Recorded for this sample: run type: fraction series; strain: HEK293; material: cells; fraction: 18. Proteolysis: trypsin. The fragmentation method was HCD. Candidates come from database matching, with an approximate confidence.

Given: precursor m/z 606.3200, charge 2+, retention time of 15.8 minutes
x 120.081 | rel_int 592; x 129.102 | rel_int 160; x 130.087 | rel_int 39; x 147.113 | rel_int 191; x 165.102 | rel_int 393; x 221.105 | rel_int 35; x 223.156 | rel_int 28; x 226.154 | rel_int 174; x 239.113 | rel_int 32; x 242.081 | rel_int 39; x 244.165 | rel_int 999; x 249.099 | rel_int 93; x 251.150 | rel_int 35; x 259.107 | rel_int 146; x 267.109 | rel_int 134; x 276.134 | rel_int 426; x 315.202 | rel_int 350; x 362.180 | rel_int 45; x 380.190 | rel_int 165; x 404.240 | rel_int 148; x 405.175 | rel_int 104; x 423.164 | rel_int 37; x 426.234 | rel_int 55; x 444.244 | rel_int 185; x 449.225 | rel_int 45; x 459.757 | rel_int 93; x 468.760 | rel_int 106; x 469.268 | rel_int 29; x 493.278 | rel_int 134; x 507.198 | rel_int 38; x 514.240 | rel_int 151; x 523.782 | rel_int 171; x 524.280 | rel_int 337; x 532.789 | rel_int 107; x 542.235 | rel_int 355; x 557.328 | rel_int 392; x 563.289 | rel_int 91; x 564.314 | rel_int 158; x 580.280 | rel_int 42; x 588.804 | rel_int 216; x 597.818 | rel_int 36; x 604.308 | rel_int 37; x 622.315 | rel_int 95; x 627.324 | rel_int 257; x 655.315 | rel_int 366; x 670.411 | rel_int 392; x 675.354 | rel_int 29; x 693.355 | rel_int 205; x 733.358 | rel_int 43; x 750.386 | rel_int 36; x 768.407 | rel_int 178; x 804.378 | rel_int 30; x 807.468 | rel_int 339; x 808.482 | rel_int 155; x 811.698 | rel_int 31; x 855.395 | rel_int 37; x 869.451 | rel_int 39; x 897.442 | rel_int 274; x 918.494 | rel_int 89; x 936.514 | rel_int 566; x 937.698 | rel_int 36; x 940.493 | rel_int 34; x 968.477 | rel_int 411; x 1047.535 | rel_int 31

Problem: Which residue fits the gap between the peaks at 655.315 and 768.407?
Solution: Difference 113.092, in line with leucine or isoleucine (L/I) (residue mass 113.084).

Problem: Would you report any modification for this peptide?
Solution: Yes, list deamidation on Q7.

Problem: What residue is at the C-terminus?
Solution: K, lysine.

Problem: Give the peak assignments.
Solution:
120.081	immonium F
129.102	y1-H2O+
130.087	y1-NH3+
147.113	y1+
223.156	int. HI-CO
226.154	y2-H2O+
239.113	int. EH-CO
244.165	y2+
249.099	int. EH-H2O
251.150	int. HI
259.107	b2-NH3+
267.109	int. EH
276.134	b2+
315.202	y3+
362.180	int. EHI-H2O
380.190	int. EHI
404.240	y7++
405.175	b3+
426.234	y4-H2O+
444.244	y4+
449.225	b7++
459.757	y8-H2O++
468.760	y8++
493.278	int. EHII
514.240	a4+
523.782	y9-H2O++
524.280	y9-NH3++
532.789	y9++
542.235	b4+
557.328	y5+
627.324	a5+
655.315	b5+
670.411	y6+
750.386	b6-H2O+
768.407	b6+
807.468	y7+
869.451	a7+
897.442	b7+
918.494	y8-H2O+
936.514	y8+
968.477	b8+
1047.535	b9-H2O+

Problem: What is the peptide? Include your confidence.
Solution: {"FQEHIIQ(deam)APK": "good, 90%"}